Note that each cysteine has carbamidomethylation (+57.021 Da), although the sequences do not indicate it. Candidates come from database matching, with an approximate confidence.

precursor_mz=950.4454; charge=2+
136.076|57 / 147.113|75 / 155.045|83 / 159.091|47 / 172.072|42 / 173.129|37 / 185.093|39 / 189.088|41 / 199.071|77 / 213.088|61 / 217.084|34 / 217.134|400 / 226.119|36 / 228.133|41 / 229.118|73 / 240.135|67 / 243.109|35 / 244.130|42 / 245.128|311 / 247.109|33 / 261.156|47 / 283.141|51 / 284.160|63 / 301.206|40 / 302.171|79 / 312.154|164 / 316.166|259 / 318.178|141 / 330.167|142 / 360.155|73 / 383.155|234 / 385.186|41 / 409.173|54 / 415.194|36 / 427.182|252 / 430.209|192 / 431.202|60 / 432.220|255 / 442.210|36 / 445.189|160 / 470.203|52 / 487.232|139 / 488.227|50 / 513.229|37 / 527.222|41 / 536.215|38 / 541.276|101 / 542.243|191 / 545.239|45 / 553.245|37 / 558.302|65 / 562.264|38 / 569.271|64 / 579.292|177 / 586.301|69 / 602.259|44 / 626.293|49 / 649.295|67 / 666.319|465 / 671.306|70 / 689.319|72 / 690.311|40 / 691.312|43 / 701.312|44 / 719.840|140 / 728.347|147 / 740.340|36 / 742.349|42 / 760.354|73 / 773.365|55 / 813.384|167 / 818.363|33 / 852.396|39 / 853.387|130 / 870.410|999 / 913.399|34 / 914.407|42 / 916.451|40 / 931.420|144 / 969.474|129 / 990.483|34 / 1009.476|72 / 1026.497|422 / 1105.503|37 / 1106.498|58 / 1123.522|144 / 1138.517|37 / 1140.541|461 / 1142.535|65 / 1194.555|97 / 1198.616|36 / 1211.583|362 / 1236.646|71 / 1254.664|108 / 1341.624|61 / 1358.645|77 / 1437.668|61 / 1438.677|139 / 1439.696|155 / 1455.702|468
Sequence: [+27.9949]-TSLDPFANGVGFSFNGNK
P(correct): 55%
Close rivals: TS[+27.9949]LDPFANGVGFSFNGNK, 25%; T[+27.9949]SLDPFANGVGFSFNGNK, 10%
The peaks do not settle the modification site.
Protein match: Uncharacterized protein (PBR_0146, D8DXW1) | Protein positions: 86-103 | Measured neutral mass: 1898.876 Da
Fragment matches (first sequence): 147.113 y1 | 261.156 y2 | 318.178 y3 | 432.220 y4 | 579.292 y5 | 666.319 y6 | 813.384 y7 | 870.410 y8 | 969.474 y9 | 1026.497 y10 | 1140.541 y11 | 1211.583 y12 | 1358.645 y13 | 1455.702 y14 | 728.347 y14(2+) | 217.084 b2 | 330.167 b3 | 445.189 b4 | 542.243 b5 | 689.319 b6 | 760.354 b7 | 931.420 b9 | 244.130 y2-17 | 415.194 y4-17 | 562.264 y5-17 | 649.295 y6-17 | 852.396 y8-18 | 853.387 y8-17 | 1009.476 y10-17 | 1123.522 y11-17 | 1194.555 y12-17 | 1341.624 y13-17 | 1437.668 y14-18 | 1438.677 y14-17 | 719.840 y14-17(2+) | 199.071 b2-18 | 312.154 b3-18 | 427.182 b4-18 | 671.306 b6-18 | 742.349 b7-18 | 913.399 b9-18 | 914.407 b9-17 | 189.088 a2 | 302.171 a3 | 172.072 NG internal | 185.093 DP-28 internal | 213.088 DP internal | 217.134 PF-28 internal | 229.118 LD internal | 243.109 ANG internal | 245.128 PF internal | 316.166 PFA internal | 360.155 DPF internal | 430.209 PFAN internal | 487.232 PFANG internal | 586.301 PFANGV internal

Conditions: The sample comes from Segatella baroniae B14. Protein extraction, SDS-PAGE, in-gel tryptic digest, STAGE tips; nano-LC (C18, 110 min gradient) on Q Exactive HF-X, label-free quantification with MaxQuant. Sample conditions: strain: B14; material: cells; medium: M2-B. The proteins underwent trypsin digestion. Spectra were acquired by HCD fragmentation.